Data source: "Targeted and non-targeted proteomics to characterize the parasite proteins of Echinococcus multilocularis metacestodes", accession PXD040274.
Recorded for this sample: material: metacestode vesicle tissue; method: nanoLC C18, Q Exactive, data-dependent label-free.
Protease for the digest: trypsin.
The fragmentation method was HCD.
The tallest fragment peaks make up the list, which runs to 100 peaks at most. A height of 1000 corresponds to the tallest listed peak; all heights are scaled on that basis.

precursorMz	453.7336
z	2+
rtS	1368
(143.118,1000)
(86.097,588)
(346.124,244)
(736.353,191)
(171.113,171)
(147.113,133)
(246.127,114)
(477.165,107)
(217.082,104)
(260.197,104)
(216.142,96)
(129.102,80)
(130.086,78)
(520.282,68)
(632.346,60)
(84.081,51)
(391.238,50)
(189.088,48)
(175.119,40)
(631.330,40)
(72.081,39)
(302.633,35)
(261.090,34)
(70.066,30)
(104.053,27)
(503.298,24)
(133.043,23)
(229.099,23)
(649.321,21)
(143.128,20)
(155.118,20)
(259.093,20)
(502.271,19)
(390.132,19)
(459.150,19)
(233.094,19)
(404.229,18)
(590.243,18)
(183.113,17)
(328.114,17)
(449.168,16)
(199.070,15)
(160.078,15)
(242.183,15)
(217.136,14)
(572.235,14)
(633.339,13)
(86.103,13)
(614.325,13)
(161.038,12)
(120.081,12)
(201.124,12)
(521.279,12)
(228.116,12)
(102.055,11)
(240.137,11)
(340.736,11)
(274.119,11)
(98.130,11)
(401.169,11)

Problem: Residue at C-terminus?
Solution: K, lysine.

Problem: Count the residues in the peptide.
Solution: It contains 8 residues.

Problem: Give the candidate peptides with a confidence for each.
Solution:
1. GLSEEMIK [99%]

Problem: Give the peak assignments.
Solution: imm K-NH3 = 84.081; imm L/I = 86.097; imm E = 102.055; imm M = 104.053; y(1)-H2O = 129.102; y(1)-NH3 = 130.086; a(2) = 143.118; y(1) = 147.113; b(2) = 171.113; int. LS-H2O = 183.113; int. SE-CO = 189.088; int. SE-H2O = 199.070; int. LS = 201.124; int. SE = 217.082; int. EM-CO = 233.094; b(3)-H2O = 240.137; int. EE = 259.093; y(2) = 260.197; int. EM = 261.090; int. SEE-H2O = 328.114; int. SEE = 346.124; int. EEM = 390.132; y(3) = 391.238; int. SEEM = 477.165; y(4)-H2O = 502.271; y(4) = 520.282; y(5) = 649.321; y(6) = 736.353

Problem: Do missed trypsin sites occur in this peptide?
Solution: There are none.

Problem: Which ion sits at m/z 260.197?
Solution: The peak at m/z 260.197 comes from y(2), that is, the last 2 residues (IK), charge 1+.

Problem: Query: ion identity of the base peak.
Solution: m/z 143.118 is identified as a(2), representing the first 2 residues (GL), charge 1+, minus CO.

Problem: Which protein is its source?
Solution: Calpain (EmuJ_000719700, A0A068YBR8), residues 563 to 570.